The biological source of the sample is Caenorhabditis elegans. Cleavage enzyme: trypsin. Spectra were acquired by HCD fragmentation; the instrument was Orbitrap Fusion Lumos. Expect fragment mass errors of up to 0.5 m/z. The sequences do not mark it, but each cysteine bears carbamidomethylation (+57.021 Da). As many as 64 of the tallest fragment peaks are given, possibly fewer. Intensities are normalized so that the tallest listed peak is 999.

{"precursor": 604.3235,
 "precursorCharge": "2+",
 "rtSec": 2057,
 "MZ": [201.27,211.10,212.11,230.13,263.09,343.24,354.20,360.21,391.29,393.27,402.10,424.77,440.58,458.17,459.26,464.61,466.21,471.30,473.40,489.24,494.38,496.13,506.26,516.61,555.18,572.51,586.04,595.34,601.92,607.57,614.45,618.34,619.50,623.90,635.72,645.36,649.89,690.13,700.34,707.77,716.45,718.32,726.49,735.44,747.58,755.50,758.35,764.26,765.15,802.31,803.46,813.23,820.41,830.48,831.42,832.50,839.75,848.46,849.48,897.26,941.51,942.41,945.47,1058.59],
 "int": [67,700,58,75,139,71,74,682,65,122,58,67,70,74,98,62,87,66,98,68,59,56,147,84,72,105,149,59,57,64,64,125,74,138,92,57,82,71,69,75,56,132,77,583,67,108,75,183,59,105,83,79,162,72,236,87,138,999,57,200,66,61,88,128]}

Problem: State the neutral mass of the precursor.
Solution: 1206.632 Da = 2 × (m/z − 1.00728).

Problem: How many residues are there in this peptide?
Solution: It has 10 residues.

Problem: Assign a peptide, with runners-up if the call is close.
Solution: TKIDNYIPIM
Confidence in the match: 99%

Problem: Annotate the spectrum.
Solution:
m/z 263.09: y2
m/z 360.21: y3
m/z 473.40: y4
m/z 230.13: b2
m/z 343.24: b3
m/z 458.17: b4
m/z 572.51: b5
m/z 735.44: b6
m/z 848.46: b7
m/z 945.47: b8
m/z 1058.59: b9
m/z 555.18: b5-NH3
m/z 718.32: b6-NH3
m/z 830.48: b7-H2O
m/z 831.42: b7-NH3
m/z 595.34: precursor-H2O++
m/z 832.50: b7-NH3 isotope
m/z 849.48: b7 isotope